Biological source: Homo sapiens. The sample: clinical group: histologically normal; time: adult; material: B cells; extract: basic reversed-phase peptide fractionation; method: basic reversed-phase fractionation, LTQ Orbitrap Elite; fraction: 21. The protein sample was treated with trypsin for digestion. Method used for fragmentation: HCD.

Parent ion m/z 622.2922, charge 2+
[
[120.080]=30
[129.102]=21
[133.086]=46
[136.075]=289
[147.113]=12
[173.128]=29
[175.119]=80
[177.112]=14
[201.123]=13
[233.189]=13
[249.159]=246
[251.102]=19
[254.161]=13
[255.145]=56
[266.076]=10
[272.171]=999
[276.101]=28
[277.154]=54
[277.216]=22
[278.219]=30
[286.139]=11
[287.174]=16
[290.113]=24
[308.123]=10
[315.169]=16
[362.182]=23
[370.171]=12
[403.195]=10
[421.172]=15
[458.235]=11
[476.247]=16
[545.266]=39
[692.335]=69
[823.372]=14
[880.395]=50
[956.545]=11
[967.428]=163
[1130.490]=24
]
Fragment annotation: 175.119 y1; 272.171 y2; 458.235 y4; 545.266 y5; 692.335 y6; 823.372 y7; 880.395 y8; 967.428 y9; 1130.490 y10; 277.154 b2; 254.161 y2-H2O; 255.145 y2-NH3; 370.171 y3-NH3; 403.195 b4-H2O; 249.159 a2; 251.102 YS internal; 276.101 SGM internal; 290.113 YSG-H2O internal; 308.123 YSG internal; 421.172 FSAD internal; 120.080 imm(F); 136.075 imm(Y)
Possible peptides:
- LYSGMFSADPR (prob. 99%)
Modified residues: none
Precursor mass error: -0.4 ppm
Share of listed intensity explained: 88%
Bond coverage: 9 of 10
Protein: WD repeat- and FYVE domain-containing protein 4 (WDFY4, Q6ZS81)
Species: Homo sapiens
Observed mass: 1242.570 Da
Order not shown by the fragments: A8-D9